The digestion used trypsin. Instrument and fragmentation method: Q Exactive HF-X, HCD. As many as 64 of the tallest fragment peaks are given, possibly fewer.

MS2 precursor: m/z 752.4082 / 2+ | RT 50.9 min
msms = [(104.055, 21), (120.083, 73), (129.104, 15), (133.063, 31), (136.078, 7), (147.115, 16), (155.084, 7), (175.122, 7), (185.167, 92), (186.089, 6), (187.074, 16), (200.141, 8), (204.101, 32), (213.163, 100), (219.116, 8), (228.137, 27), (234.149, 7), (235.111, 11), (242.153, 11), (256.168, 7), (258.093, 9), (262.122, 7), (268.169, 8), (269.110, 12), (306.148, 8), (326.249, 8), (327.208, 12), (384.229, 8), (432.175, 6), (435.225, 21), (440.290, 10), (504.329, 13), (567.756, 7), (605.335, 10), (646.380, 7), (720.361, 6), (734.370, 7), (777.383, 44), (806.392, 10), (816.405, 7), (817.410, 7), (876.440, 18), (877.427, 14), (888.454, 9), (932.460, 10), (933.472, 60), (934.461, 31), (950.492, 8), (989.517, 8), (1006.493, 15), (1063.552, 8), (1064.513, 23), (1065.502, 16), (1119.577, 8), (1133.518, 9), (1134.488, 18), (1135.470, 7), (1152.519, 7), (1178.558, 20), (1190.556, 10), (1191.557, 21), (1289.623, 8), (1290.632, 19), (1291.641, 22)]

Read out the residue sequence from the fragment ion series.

Precursor m/z = 752.4082, charge = 2+, neutral mass = 1502.802 Da.

The y-ion series, read from the C-terminus, with a start of 19.018 (water plus a proton):
y1 147.115: +128.097 = K
y2 234.149: +87.034 = S
y4 435.225: +201.076 = a gap that fits N + S (order open)
y6 605.335: +170.110 = a gap that fits A + V, or G + L/I (order open)
y7 720.361: +115.026 = D
y8 777.383: +57.022 = G
y9 876.440: +99.057 = V
y10 933.472: +57.032 = G
y11 1064.513: +131.041 = M
y12 1178.558: +114.045 = N
y13 1291.641: +113.083 = L/I
Difference between MH+ and the last y ion: 212.17 = a gap that fits L/I + V (order open)

Stepping through the b ions from the N-terminus, beginning from a proton (1.007):
b2 213.163: +212.156 = a gap that fits L/I + V (order open)
b3 326.249: +113.086 = L/I
b4 440.290: +114.041 = N

These singly charged ions give only part of the sequence: [gap 212.156]LNMGVGD[gap 170.110][gap 201.076]SK. I and L are not distinguished.

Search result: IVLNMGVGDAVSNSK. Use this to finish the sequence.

Gap 212.156 -> IV (212.152)
Gap 170.110 -> AV (170.106)
Gap 201.076 -> SN (201.075)
Peptide mass: 1502.776 Da (calculated).

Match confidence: 0.99
Fragment annotation:
m/z 104.055: M immonium
m/z 129.104: y1-H2O
m/z 147.115: y1
m/z 185.167: a2
m/z 187.074: DA internal
m/z 200.141: LN-CO internal
m/z 213.163: b2
m/z 228.137: LN internal
m/z 234.149: y2
m/z 326.249: b3
m/z 327.208: VLN internal
m/z 435.225: y4
m/z 440.290: b4
m/z 605.335: y6
m/z 720.361: y7
m/z 777.383: y8
m/z 876.440: y9
m/z 933.472: y10
m/z 1064.513: y11
m/z 1178.558: y12
m/z 1291.641: y13